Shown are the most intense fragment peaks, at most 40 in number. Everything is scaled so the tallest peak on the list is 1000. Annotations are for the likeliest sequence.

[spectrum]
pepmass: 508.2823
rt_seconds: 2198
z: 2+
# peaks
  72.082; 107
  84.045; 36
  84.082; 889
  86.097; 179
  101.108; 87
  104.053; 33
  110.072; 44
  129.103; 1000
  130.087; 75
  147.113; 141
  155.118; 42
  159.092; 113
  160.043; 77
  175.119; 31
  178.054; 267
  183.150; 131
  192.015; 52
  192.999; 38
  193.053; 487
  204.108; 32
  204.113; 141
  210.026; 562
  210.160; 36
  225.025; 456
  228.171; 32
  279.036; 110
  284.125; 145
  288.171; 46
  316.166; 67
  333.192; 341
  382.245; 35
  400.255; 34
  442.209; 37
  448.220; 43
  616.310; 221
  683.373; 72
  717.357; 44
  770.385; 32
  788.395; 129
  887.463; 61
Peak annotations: 129.103 is y1-H2O, 84.082 is imm(K-NH3), 333.192 is y2, 616.310 is y5, 284.125 is PAD internal, 147.113 is y1, 788.395 is y7, 159.092 is imm(W), 72.082 is imm(V), 101.108 is a1, 130.087 is y1-NH3, 683.373 is b7, 316.166 is y2-NH3, 887.463 is y8, 717.357 is y6, 448.220 is y3, 210.160 is b2-H2O, 382.245 is b4-H2O, 400.255 is b4, 228.171 is b2, 770.385 is y7-H2O
Interpretation: KVATPADWK
Chance of being right: 99%
Other possibilities: none
Modified residues: none; Formula: C47H74N12O13; Explained intensity: 57%; Backbone bonds with an ion: 7 of 8; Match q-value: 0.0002; Residues whose order the peaks leave open: P5-A6

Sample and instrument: Digestion protease: trypsin. Which instrument? Q Exactive.